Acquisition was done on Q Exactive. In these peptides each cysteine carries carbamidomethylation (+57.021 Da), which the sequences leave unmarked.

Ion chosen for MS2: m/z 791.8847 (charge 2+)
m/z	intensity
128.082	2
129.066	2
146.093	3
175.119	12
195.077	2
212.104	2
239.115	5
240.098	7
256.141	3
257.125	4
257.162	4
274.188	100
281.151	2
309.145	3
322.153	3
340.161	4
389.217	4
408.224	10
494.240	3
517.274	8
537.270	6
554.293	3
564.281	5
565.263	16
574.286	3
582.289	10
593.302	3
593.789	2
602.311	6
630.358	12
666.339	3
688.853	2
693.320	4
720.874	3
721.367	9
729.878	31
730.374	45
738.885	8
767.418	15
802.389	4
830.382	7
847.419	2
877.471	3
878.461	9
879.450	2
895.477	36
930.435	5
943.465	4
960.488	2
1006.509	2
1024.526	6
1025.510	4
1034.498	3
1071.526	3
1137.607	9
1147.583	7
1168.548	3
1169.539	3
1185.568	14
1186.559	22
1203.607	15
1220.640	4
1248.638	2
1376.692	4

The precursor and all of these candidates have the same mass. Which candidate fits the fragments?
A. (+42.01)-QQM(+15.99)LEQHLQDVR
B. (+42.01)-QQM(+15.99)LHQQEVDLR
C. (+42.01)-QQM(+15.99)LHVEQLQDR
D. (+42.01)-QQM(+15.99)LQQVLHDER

Final answer: A, (+42.01)-QQM(+15.99)LEQHLQDVR. For the b and y ions, the match counts are 9 for A, 3 for B, 3 for C and 3 for D.

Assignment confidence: secure
Annotated peaks:
175.12 y1
274.19 y2
389.22 y3
517.27 y4
630.36 y5
767.42 y6
895.48 y7
1024.53 y8
1137.61 y9
257.16 y2-NH3
877.47 y7-H2O
1006.51 y8-H2O
1220.64 y10-CH4SO
494.24 internal HLQD